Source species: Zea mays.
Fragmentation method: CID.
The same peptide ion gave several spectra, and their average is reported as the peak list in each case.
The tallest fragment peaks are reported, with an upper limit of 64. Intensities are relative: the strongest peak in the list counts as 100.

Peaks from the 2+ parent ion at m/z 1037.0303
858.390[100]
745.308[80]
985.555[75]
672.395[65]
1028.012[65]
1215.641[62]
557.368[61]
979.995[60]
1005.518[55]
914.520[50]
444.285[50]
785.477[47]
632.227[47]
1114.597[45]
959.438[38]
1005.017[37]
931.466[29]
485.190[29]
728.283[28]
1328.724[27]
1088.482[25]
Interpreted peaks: 444.285 -> y4, 485.190 -> b5, 557.368 -> y5, 632.227 -> b6, 672.395 -> y6, 728.283 -> b7-17, 745.308 -> b7, 785.477 -> y7, 858.390 -> b8, 914.520 -> y8, 931.466 -> y17^2+, 959.438 -> b9, 979.995 -> y18^2+, 985.555 -> y9, 1005.017 -> prec-64^2+, 1005.518 -> prec-64^2+ 13C, 1028.012 -> prec-18^2+, 1088.482 -> b10, 1114.597 -> y10, 1215.641 -> y11, 1328.724 -> y12
Assignment: NPSADM[Oxidation]LLTEAELDLGLVR (confidence 99%)
Chemical formula: C88H149N23O32S
Calculated mass: 2072.0460 Da
Explained intensity: 100%
Protein's organism: Zea mays